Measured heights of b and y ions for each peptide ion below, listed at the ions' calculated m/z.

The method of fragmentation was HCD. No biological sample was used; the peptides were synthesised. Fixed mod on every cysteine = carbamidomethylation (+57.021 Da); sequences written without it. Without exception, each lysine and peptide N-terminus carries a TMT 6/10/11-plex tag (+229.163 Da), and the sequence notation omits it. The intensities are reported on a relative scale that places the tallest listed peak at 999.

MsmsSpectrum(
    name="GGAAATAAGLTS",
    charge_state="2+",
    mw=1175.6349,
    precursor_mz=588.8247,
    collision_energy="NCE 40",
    mz_array=[106.050, 207.098, 287.192, 320.182, 344.213, 415.250, 486.287, 557.324, 658.372, 729.409, 800.446, 857.468, 970.552],
    intensity_array=[63, 430, 38, 63, 63, 278, 670, 936, 986, 696, 468, 999, 25],
    label=["y1+", "y2+", "b1+", "y3+", "b2+", "b3+", "b4+", "b5+", "b6+", "b7+", "b8+", "b9+", "b10+"]
)

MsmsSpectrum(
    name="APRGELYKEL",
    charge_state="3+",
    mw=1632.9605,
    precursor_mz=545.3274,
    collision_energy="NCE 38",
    mz_array=[132.102, 261.145, 277.684, 301.207, 306.195, 370.716, 391.237, 398.260, 427.258, 508.790, 554.361, 618.402, 667.388, 687.419, 740.425, 781.466, 853.509, 894.550, 1016.573, 1023.592, 1080.614],
    intensity_array=[53, 13, 315, 381, 53, 408, 26, 13, 66, 79, 13, 329, 158, 13, 999, 289, 13, 118, 53, 26, 79],
    label=["y1+", "y2+", "b3++", "b1+", "b4++", "b5++", "y4++", "b2+", "b6++", "b7++", "b3+", "y3+", "y9++", "b8++", "b5+", "y4+", "b6+", "y5+", "b7+", "y6+", "y7+"]
)

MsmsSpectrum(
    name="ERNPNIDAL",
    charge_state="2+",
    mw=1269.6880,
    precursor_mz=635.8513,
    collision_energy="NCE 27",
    mz_array=[132.102, 203.139, 318.166, 359.213, 420.730, 477.272, 515.314, 534.785, 570.304, 629.357, 642.346, 912.490, 953.537, 1068.564],
    intensity_array=[10, 30, 10, 20, 50, 90, 20, 999, 290, 50, 40, 10, 10, 10],
    label=["y1+", "y2+", "y3+", "b1+", "b5++", "b6++", "b2+", "b7++", "b8++", "b3+", "y6+", "y8+", "b6+", "b7+"]
)

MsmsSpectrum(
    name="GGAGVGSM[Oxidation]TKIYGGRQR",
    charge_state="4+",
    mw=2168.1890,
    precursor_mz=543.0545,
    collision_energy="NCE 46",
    mz_array=[175.119, 258.654, 287.164, 287.192, 303.178, 344.213, 368.696, 402.914, 415.250, 425.238, 436.596, 472.272, 516.300, 571.340, 573.322, 603.867, 628.362, 654.391, 660.871, 715.394, 736.385, 849.469],
    intensity_array=[210, 10, 30, 40, 70, 130, 40, 250, 250, 40, 40, 999, 40, 160, 70, 30, 150, 30, 10, 70, 60, 20],
    label=["y1+", "y4++", "y5++", "b1+", "y2+", "b2+", "y6++", "y8+++", "b3+", "y7++", "y9+++", "b4+", "y4+", "b5+", "y5+", "y8++", "b6+", "y9++", "b10++", "b7+", "y6+", "y7+"]
)

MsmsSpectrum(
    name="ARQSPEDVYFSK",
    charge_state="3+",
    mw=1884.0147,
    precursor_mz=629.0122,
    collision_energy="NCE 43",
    mz_array=[229.158, 293.187, 301.207, 336.703, 376.276, 385.230, 436.758, 449.751, 457.308, 463.308, 507.264, 556.799, 585.367, 610.376, 672.399, 773.440, 872.508, 898.494, 1013.521, 1112.590],
    intensity_array=[70, 20, 60, 40, 190, 20, 10, 110, 60, 390, 999, 70, 10, 240, 10, 100, 30, 20, 170, 20],
    label=["b2++", "b3++", "b1+", "b4++", "y1+", "b5++", "y5++", "b6++", "b2+", "y2+", "b7++", "b8++", "b3+", "y3+", "b4+", "y4+", "y5+", "b6+", "b7+", "b8+"]
)

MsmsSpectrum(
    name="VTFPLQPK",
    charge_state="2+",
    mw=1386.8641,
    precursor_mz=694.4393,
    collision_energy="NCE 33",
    mz_array=[329.239, 376.276, 406.266, 430.286, 473.328, 479.800, 577.355, 601.387, 674.407, 714.471, 787.492, 811.524, 915.550, 958.592, 1059.640],
    intensity_array=[390, 60, 30, 340, 999, 20, 410, 100, 30, 40, 100, 390, 190, 70, 110],
    label=["b1+", "y1+", "y5++", "b2+", "y2+", "y6++", "b3+", "y3+", "b4+", "y4+", "b5+", "y5+", "b6+", "y6+", "y7+"]
)

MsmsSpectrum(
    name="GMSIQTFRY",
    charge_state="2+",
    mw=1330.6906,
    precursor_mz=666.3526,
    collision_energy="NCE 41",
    mz_array=[182.081, 287.192, 338.182, 414.224, 418.232, 485.251, 505.264, 575.816, 586.298, 618.348, 714.357, 746.407, 827.441, 847.455, 914.473, 1045.514],
    intensity_array=[50, 220, 80, 10, 260, 80, 999, 50, 60, 809, 70, 569, 50, 210, 70, 30],
    label=["y1+", "b1+", "y2+", "y6++", "b2+", "y3+", "b3+", "b8++", "y4+", "b4+", "y5+", "b5+", "y6+", "b6+", "y7+", "y8+"]
)

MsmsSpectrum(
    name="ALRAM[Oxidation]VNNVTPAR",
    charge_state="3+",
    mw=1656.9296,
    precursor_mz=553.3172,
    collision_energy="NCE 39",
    mz_array=[175.119, 285.700, 301.207, 343.209, 414.291, 444.257, 501.292, 543.325, 558.313, 607.847, 657.368, 658.371, 771.411, 870.479],
    intensity_array=[999, 176, 118, 411, 118, 470, 59, 235, 411, 176, 235, 235, 294, 59],
    label=["y1+", "b3++", "b1+", "y3+", "b2+", "y4+", "b7++", "y5+", "b8++", "b9++", "y6+", "b10++", "y7+", "y8+"]
)

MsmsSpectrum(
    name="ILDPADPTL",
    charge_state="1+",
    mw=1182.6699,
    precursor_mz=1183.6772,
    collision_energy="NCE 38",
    mz_array=[233.150, 330.202, 343.254, 445.229, 456.338, 571.365, 613.319, 668.418, 739.455, 854.482],
    intensity_array=[40, 80, 480, 20, 230, 999, 20, 50, 50, 220],
    label=["y2+", "y3+", "b1+", "y4+", "b2+", "b3+", "y6+", "b4+", "b5+", "b6+"]
)

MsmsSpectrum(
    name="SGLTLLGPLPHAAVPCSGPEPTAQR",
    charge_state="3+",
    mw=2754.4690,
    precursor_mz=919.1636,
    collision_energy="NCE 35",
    mz_array=[175.119, 303.178, 317.202, 374.215, 487.308, 572.315, 588.355, 658.400, 693.919, 701.440, 729.438, 778.972, 798.410, 814.524, 855.432, 871.545, 942.464, 968.598, 1081.682, 1102.495, 1199.547, 1298.616, 1369.653, 1386.831, 1440.690, 1577.749, 1674.802, 1787.886],
    intensity_array=[80, 10, 20, 50, 90, 240, 250, 390, 230, 380, 230, 40, 40, 350, 70, 679, 70, 50, 450, 50, 999, 140, 190, 10, 180, 60, 90, 10],
    label=["y1+", "y2+", "b1+", "y3+", "b3+", "y5+", "b4+", "b11++", "b12++", "b5+", "b13++", "b14++", "y7+", "b6+", "y8+", "b7+", "y9+", "b8+", "b9+", "y10+", "y11+", "y12+", "y13+", "b12+", "y14+", "y15+", "y16+", "y17+"]
)

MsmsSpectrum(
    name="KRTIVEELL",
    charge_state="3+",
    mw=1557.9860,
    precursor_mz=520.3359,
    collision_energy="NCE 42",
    mz_array=[132.102, 245.186, 372.268, 422.792, 479.334, 528.868, 593.390, 657.911, 714.453, 1185.772],
    intensity_array=[330, 100, 30, 50, 130, 170, 999, 879, 30, 20],
    label=["y1+", "y2+", "b2++", "b3++", "b4++", "b5++", "b6++", "b7++", "b8++", "b6+"]
)

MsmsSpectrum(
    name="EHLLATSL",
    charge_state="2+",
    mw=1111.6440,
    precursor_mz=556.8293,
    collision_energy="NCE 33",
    mz_array=[132.102, 219.134, 320.182, 359.213, 361.724, 391.219, 397.242, 447.766, 491.282, 496.272, 504.303, 609.356, 722.440, 793.477, 894.525],
    intensity_array=[70, 380, 100, 60, 909, 30, 999, 200, 90, 529, 10, 529, 310, 230, 40],
    label=["y1+", "y2+", "y3+", "b1+", "b4++", "y4+", "b5++", "b6++", "b7++", "b2+", "y5+", "b3+", "b4+", "b5+", "b6+"]
)

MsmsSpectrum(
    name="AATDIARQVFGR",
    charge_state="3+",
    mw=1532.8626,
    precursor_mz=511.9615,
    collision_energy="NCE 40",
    mz_array=[175.119, 232.140, 301.207, 372.244, 379.209, 381.722, 417.241, 464.774, 473.292, 473.783, 478.277, 528.804, 531.296, 578.338, 581.820, 588.319, 606.336, 617.339, 651.872, 680.383, 701.403, 772.440],
    intensity_array=[290, 70, 110, 120, 150, 20, 50, 140, 110, 669, 140, 140, 30, 70, 20, 999, 210, 70, 40, 80, 150, 90],
    label=["y1+", "y2+", "b1+", "b2+", "y3+", "y6++", "y7++", "b7++", "b3+", "y8++", "y4+", "b8++", "y9++", "b9++", "y10++", "b4+", "y5+", "y11++", "b10++", "b11++", "b5+", "b6+"]
)